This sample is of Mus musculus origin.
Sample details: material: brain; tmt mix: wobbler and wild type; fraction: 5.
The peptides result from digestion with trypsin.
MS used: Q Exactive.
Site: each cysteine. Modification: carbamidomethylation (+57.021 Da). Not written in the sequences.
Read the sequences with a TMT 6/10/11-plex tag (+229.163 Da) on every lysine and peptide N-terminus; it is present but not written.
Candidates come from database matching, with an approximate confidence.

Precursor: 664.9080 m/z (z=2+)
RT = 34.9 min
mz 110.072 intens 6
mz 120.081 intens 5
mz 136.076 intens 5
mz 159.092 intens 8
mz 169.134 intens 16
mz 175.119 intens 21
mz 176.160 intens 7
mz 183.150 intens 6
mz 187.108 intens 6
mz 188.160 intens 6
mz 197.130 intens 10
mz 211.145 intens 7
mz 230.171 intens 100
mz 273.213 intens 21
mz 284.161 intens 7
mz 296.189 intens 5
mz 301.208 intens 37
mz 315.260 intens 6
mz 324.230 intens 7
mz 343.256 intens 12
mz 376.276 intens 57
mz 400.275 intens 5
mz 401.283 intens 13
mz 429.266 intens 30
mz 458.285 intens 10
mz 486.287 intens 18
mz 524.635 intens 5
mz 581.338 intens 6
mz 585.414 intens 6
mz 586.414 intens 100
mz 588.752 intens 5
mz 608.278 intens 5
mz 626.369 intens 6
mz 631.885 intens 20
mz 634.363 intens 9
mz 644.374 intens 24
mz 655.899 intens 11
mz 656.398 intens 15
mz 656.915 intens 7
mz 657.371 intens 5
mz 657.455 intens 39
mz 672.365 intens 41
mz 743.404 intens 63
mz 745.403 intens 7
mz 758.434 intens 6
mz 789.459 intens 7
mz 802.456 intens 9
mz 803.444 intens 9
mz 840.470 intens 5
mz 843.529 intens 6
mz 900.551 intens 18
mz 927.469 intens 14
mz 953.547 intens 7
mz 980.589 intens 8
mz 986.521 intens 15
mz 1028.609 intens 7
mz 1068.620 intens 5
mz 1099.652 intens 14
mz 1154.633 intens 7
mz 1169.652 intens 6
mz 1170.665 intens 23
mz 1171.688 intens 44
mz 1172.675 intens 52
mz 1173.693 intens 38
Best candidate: AQGWAPLK
Certainty: 99%
PTMs: only the fixed ones; Calculated monoisotopic mass: 1327.8018 Da; Mass error: -0.3 ppm; Bonds covered: 6 of 7; Protein's organism: Mus musculus; Precursor neutral mass: 1327.801 Da; Order taken from the database: P6-L7
Peak identities:
159.092,W immonium
183.150,internal-PL-CO
211.145,internal-PL
230.171,intact tag
273.213,a1
301.208,b1
376.276,y1
429.266,b2
486.287,b3
586.414,y3
644.374,a4
655.899,prec-H2O(2+)
656.398,prec-NH3(2+)
657.455,y4
672.365,b4
743.404,b5
843.529,y5
900.551,y6
953.547,b7
1028.609,y7